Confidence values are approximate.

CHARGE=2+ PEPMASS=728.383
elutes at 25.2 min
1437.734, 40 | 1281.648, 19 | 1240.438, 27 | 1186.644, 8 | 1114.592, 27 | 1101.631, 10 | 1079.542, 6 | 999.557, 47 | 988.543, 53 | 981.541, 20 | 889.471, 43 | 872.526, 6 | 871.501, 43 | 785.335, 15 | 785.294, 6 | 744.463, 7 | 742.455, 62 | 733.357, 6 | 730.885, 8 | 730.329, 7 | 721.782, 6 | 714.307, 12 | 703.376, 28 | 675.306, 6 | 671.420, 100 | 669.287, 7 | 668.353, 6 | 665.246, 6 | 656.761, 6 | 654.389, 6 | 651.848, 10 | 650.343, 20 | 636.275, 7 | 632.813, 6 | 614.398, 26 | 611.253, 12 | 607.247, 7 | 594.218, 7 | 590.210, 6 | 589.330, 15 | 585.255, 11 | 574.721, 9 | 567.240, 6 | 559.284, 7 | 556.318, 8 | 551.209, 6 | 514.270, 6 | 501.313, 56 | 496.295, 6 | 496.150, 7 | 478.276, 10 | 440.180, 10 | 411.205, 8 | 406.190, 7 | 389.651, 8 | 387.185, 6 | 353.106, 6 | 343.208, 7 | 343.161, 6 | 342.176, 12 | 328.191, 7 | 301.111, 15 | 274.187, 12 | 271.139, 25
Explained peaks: 274.187 [y(2) +VR]; 501.313 [y(4) +NI]; 614.398 [y(5) +I]; 671.420 [y(6) +G]; 742.455 [y(7) +A]; 871.501 [y(8) +E]; 999.557 [y(9) +Q]; 1114.592 [y(10) +D]; 650.343 [y(12)^2 +NA]; 271.139 [b(3) +GVN]; 342.176 [b(4) +A]; 585.255 [b(6) +DQ]; 714.307 [b(7) +E]; 785.335 [b(8) +A]; 1281.648 [b(13)]; 654.389 [y(6)-17]; 981.541 [y(9)-18]; 440.180 [b(5)-17]
Match: GVNADQEAGINIVR
Confidence: 0.99
Other possibilities: n/a
Calculated monoisotopic mass: 1454.7478 Da
Matched intensity: 51%
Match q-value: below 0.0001
Protein match: Chaperonin GroEL (groEL, P0CB35)
Location: 430-443
Stretches of unproven order: G1-V2, N11-I12

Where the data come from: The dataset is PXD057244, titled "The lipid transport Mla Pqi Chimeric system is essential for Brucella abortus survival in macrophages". Material from Brucella abortus was analysed. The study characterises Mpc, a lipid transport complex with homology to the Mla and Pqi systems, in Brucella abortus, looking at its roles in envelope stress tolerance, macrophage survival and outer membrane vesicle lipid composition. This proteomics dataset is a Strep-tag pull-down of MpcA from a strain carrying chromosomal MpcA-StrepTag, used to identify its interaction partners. Conditions of this sample: material: cell lysate; extract: Strep-tag affinity pull-down of MpcA (MagStrep XT beads). Proteolysis was carried out with trypsin. MS used: timsTOF Pro.